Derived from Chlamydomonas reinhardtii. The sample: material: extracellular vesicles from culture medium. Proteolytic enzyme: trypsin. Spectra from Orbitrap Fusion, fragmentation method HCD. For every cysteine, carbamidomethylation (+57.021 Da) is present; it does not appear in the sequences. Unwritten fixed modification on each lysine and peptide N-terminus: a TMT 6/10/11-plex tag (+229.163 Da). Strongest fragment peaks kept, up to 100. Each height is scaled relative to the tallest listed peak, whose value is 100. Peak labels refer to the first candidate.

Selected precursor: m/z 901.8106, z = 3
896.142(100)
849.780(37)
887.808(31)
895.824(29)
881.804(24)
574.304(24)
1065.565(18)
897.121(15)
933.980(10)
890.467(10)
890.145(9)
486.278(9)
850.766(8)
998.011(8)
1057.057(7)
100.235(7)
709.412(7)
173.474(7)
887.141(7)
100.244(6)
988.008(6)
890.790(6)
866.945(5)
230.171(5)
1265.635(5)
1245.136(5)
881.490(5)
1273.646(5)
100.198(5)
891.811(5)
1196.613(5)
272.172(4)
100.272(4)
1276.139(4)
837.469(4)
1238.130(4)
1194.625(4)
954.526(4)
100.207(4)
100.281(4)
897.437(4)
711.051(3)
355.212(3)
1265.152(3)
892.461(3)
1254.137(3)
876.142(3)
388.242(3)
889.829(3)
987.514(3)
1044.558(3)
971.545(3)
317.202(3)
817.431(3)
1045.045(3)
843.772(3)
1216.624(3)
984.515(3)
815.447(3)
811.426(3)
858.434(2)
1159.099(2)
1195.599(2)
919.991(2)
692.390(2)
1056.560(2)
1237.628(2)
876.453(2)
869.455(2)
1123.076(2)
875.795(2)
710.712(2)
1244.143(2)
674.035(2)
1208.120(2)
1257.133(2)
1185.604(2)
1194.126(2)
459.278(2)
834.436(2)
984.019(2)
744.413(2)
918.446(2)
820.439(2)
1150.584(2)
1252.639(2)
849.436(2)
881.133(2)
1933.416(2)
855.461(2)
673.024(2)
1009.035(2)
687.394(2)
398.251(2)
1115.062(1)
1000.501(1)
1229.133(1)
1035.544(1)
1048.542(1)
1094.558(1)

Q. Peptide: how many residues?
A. Its length is 26 residues.

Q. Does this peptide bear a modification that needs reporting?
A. No reportable modification.

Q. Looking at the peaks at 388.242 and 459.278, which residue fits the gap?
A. The peaks are 71.036 apart, matching alanine (A) with residue mass 71.037.

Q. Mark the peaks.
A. 230.171 whole tag; 272.172 y2; 317.202 b1; 355.212 y6++; 388.242 b2; 398.251 internal-LGAR; 459.278 b3; 486.278 b8++; 574.304 b4; 687.394 b5; 692.390 y6-NH3; 709.412 y6; 744.413 b6; 815.447 b7; 820.439 y7-NH3; 837.469 y7; 858.434 y18-NH3++; 866.945 y18++; 869.455 b18++; 896.142 prec-NH3+++; 933.980 b19++; 954.526 b8-NH3; 971.545 b8; 998.011 b20++; 1000.501 y21-NH3++; 1009.035 y21++; 1056.560 y22-H2O++; 1057.057 y22-NH3++; 1065.565 y22++; 1094.558 y10; 1123.076 y23++; 1185.604 y25-NH3++; 1194.126 y25++; 1194.625 y25++ M+1; 1208.120 b24-NH3++; 1216.624 b24++; 1265.152 b25++

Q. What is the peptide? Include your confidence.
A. SAADLGARPPSAGTGAGAEQPPSRPR
Confidence in the match: 99%

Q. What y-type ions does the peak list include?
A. y2, y6, y7, y10, y18, y21, y22, y23 and y25.

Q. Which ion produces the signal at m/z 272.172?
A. Assignment for m/z 272.172: y2, i.e. the last 2 residues (PR), charge 1+.